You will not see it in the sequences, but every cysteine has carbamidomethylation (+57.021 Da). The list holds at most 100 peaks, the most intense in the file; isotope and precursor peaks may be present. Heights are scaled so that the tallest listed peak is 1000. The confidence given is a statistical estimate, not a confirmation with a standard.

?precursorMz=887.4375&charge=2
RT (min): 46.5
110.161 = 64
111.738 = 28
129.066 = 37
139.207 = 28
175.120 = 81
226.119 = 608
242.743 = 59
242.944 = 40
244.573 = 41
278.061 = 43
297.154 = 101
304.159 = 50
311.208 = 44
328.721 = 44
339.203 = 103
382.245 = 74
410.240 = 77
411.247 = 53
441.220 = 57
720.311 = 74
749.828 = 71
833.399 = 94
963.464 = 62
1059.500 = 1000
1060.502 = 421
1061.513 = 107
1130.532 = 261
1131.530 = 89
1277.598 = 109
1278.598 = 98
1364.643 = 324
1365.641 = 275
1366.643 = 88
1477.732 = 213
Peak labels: 175.120: y1 | 304.159: y2 | 720.311: y6 | 833.399: y7 | 1059.500: y9 | 1130.532: y10 | 1277.598: y11 | 1364.643: y12 | 1477.732: y13 | 297.154: b3 | 410.240: b4 | 382.245: a4 | 226.119: internal PQ | 339.203: internal PQI | 1060.502: y9 13C | 1061.513: y9 13C2 | 1131.530: y10 13C | 1278.598: y11 13C | 1365.641: y12 13C | 1366.643: y12 13C2
Suggested sequence: APQISFAPEIASEEER (0.99)
PTMs: none | Monoisotopic mass: 1772.8581 Da | Explained intensity: 86% | Cleavages seen: 9 of 15 | Protein match: Ribosyldihydronicotinamide dehydrogenase [quinone] (NQO2, P16083) | Taxon: Homo sapiens | Precursor neutral mass: 1772.860 Da | Stretches of unproven order: A1-Q3, P8-E9, A11-E14

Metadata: The sample under study is from Homo sapiens. Fragmentation technique: HCD.